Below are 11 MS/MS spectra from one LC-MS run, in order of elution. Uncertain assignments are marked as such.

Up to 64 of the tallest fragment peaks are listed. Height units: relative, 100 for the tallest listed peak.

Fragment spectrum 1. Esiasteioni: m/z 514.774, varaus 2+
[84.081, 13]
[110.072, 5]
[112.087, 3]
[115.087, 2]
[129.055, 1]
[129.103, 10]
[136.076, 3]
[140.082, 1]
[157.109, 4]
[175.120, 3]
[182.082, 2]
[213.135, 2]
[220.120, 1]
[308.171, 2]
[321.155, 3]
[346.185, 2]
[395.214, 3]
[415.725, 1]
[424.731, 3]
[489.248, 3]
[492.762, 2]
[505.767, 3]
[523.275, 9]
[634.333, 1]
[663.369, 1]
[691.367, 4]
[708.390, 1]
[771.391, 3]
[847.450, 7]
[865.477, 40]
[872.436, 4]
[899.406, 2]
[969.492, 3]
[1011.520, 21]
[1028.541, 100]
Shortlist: {"RTHQPARY": 0.90, "RTHGAAPYR": 0.05}
More than one peptide fits the precursor and some of the fragments.
Fragment annotation (first sequence):
mz,ion
110.072,imm(H)
112.087,imm(R-17)
136.076,imm(Y)
182.082,y1
321.155,y2-17
346.185,b6^2+
395.214,b3
415.725,b7-17^2+
489.248,y4-17
505.767,p-18^2+
523.275,b4
634.333,y5
663.369,a6
691.367,b6
771.391,y6
872.436,y7
1028.541,p

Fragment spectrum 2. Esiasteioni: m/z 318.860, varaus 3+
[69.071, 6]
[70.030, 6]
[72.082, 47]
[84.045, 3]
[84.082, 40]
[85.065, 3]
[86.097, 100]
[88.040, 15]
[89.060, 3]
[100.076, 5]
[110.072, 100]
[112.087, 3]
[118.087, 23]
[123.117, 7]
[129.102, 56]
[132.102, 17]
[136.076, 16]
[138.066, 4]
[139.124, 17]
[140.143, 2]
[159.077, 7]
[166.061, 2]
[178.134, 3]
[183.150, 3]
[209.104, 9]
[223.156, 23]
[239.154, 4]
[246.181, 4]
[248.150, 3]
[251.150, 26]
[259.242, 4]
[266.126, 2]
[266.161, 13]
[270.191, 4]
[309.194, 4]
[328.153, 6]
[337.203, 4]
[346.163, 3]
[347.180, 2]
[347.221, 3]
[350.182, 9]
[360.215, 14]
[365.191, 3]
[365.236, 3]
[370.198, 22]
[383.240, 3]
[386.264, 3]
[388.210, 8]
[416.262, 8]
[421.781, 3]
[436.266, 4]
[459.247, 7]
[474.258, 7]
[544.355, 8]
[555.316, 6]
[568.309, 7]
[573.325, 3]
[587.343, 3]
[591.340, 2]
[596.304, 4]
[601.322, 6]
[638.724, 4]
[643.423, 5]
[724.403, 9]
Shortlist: {"HLHAHKVI": 0.95}
Fragment annotation:
mz,ion
72.082,imm(V)
84.082,imm(K-17)
86.097,imm(L/I)
110.072,imm(H)
132.102,y1
209.104,internal-HA
223.156,a2
251.150,b2
266.161,internal-HK
346.163,internal-HAH
360.215,a3
370.198,b3-18
388.210,b3
436.266,internal-AHKV
459.247,b4
474.258,internal-HAHK
568.309,a5
596.304,b5
724.403,b6

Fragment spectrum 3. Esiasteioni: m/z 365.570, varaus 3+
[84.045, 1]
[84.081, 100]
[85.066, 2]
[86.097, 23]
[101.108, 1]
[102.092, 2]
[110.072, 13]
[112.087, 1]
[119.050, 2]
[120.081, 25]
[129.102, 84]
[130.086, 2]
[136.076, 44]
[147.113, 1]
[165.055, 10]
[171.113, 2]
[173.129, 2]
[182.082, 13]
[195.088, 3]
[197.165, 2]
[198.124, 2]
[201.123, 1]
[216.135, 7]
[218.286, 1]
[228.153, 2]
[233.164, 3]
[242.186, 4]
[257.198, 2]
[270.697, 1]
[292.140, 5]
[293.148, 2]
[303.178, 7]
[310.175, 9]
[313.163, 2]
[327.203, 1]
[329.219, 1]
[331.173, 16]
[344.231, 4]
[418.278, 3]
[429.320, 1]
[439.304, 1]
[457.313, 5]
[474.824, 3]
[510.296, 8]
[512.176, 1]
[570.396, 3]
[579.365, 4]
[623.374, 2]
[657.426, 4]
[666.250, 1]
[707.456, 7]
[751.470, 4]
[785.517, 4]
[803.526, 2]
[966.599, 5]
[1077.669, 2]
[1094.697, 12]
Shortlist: not identified

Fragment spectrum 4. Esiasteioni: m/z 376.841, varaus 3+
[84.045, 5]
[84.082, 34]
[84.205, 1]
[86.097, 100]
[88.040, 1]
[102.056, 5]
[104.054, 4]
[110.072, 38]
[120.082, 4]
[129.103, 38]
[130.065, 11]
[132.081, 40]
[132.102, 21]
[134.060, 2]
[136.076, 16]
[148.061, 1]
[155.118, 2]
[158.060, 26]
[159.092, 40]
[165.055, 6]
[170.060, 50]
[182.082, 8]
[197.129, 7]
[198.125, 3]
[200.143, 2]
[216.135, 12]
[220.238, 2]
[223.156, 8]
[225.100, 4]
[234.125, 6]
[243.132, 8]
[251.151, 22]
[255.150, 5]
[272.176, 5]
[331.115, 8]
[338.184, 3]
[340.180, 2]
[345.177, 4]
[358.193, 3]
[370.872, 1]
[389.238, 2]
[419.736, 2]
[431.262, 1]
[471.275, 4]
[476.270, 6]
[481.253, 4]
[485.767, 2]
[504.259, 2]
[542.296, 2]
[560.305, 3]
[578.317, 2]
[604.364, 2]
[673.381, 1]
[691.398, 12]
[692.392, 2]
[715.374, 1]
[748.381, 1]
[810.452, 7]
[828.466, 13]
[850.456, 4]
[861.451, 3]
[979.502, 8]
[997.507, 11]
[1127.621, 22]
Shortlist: unidentified

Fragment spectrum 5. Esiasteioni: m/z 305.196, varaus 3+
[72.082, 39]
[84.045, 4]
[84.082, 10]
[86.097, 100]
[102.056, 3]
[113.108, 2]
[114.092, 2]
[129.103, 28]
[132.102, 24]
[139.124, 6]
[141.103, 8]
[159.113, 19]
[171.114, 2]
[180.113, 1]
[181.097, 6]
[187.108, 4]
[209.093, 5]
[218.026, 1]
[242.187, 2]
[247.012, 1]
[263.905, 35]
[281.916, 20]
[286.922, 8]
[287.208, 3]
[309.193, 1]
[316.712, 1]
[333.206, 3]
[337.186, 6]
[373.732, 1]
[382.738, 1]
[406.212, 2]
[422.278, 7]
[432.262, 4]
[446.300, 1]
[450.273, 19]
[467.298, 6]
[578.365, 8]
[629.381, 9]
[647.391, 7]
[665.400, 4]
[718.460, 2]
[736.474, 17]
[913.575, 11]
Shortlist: no confident match

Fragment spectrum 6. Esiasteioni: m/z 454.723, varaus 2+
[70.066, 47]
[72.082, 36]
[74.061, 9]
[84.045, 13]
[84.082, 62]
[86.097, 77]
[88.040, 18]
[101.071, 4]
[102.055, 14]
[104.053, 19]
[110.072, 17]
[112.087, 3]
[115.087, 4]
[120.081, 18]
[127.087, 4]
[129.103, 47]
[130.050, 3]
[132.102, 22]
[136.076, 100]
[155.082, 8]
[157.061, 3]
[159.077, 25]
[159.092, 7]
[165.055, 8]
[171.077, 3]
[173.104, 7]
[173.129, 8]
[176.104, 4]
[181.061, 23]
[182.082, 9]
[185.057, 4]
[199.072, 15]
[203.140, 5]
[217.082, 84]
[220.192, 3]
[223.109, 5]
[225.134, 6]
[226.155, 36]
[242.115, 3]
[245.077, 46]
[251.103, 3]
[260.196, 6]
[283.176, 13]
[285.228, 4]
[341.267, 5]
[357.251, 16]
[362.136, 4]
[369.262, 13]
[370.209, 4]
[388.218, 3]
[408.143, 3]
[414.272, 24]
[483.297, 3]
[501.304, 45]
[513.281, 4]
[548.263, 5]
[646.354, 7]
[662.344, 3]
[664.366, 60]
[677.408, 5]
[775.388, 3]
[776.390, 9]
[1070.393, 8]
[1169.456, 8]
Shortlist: {"DEYSGPKL": 0.98}
Fragment annotation:
mz,ion
70.066,imm(P)
84.045,imm(E-18)
84.082,imm(K-17)
86.097,imm(L/I)
88.040,a1
102.055,imm(E)
127.087,internal-GP-28
132.102,y1
136.076,imm(Y)
155.082,internal-GP
217.082,a2
223.109,internal-YS-28
226.155,internal-PK
242.115,internal-SGP
245.077,b2
251.103,internal-YS
260.196,y2
283.176,internal-GPK
357.251,y3
370.209,internal-SGPK
408.143,b3
414.272,y4
483.297,y5-18
501.304,y5
646.354,y6-18
664.366,y6
776.390,y7-17

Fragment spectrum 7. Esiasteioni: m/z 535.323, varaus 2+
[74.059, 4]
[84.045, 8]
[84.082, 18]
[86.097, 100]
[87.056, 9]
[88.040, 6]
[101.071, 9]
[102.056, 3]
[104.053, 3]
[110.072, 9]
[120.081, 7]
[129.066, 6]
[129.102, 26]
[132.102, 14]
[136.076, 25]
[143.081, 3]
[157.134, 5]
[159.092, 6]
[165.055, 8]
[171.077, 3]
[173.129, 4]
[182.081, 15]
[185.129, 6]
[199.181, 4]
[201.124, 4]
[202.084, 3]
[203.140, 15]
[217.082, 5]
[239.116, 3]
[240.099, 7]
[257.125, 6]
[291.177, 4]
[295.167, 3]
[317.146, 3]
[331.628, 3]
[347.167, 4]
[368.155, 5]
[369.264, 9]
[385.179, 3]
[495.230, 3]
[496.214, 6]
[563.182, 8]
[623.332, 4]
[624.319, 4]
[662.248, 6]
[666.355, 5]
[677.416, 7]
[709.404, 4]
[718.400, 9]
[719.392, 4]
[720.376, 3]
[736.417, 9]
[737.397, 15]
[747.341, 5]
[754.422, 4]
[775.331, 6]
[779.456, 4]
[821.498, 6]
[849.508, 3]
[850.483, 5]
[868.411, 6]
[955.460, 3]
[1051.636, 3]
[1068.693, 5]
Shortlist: {"QQQQKIIAL": 0.90}
Fragment annotation:
mz,ion
84.045,imm(Q-17)
84.082,imm(K-17)
86.097,imm(L/I)
101.071,a1
132.102,y1
185.129,y2-18
203.140,y2
239.116,b2-18
240.099,b2-17
257.125,b2
368.155,b3-17
385.179,b3
495.230,b4-18
496.214,b4-17
623.332,b5-18
736.417,b6-18
737.397,b6-17
754.422,b6
850.483,b7-17

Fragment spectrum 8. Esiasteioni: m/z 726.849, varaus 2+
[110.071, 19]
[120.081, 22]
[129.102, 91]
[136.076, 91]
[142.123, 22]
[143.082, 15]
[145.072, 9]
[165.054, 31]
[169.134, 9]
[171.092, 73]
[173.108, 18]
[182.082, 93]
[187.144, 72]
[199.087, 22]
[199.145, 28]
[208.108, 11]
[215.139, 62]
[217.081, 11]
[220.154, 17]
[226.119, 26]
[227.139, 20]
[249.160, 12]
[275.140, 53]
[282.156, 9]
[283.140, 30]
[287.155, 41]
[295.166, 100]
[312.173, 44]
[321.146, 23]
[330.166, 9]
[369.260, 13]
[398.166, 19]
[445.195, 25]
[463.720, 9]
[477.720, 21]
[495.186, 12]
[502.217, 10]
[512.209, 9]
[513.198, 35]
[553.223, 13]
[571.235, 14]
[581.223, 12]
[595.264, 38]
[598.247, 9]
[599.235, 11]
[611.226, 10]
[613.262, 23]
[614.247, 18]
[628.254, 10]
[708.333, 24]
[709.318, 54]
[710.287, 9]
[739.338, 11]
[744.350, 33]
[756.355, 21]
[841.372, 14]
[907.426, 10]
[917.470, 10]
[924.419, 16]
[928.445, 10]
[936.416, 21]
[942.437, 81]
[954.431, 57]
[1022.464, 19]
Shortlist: no peptide assigned

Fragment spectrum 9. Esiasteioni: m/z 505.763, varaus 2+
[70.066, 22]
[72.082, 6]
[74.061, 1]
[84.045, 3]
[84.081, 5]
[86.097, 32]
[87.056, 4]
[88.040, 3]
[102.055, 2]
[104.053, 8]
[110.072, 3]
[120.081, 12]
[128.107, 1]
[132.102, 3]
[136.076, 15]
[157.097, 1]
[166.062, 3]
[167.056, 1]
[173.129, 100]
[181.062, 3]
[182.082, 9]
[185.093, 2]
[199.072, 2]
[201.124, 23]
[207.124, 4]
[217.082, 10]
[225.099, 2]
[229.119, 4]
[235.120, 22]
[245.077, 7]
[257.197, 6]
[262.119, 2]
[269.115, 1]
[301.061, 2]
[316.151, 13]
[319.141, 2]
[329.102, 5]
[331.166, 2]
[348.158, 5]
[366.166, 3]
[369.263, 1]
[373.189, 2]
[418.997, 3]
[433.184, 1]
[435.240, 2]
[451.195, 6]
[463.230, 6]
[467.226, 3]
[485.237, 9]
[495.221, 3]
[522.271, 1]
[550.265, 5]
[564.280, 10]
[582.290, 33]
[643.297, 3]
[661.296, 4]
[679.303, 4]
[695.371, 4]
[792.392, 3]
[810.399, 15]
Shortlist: {"SLDLPHSEL": 0.95}
Fragment annotation:
mz,ion
70.066,imm(P)
84.045,imm(E-18)
86.097,imm(L/I)
88.040,imm(D)
102.055,imm(E)
110.072,imm(H)
132.102,y1
173.129,a2
199.072,internal-SE-18
201.124,b2
207.124,internal-PH-28
217.082,internal-SE
225.099,internal-HS
229.119,internal-LD
235.120,internal-PH
316.151,b3
451.195,internal-PHSE
463.230,internal-DLPH
467.226,y4-18
485.237,y4
564.280,y5-18
582.290,y5
695.371,y6
792.392,y7-18
810.399,y7

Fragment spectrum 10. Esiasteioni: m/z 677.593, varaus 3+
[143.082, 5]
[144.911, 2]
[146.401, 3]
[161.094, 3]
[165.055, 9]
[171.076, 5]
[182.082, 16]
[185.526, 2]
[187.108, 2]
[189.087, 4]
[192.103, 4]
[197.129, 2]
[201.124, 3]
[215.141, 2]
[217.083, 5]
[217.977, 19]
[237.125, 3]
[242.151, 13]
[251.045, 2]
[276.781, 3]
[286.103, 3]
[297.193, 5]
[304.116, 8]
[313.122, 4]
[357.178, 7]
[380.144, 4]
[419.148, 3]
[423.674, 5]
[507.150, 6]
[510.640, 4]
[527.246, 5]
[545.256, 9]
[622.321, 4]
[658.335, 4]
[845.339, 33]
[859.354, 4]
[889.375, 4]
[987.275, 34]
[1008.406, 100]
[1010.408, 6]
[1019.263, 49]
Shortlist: unassigned

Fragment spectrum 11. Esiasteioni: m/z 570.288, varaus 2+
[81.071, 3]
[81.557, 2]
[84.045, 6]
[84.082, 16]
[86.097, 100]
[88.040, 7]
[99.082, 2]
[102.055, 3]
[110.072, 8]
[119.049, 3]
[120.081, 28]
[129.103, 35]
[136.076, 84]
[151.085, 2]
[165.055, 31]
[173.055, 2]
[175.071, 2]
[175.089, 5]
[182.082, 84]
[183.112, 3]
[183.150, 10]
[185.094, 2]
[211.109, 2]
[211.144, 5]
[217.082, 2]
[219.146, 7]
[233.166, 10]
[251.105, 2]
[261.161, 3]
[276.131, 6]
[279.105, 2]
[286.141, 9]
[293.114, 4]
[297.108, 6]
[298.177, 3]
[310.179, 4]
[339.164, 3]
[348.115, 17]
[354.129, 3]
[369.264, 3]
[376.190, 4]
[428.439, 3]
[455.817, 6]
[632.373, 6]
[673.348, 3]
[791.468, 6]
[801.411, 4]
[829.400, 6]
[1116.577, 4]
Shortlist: unknown

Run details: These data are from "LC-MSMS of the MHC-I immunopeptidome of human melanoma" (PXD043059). The sample is from Homo sapiens. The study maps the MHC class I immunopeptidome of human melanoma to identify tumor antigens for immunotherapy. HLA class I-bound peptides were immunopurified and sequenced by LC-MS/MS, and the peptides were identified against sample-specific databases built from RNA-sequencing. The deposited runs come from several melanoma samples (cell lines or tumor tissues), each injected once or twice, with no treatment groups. Recorded for this sample: extract: MHC class I immunoprecipitated peptides. Enzyme: none (no digestion step). The instrument used was orbitrap.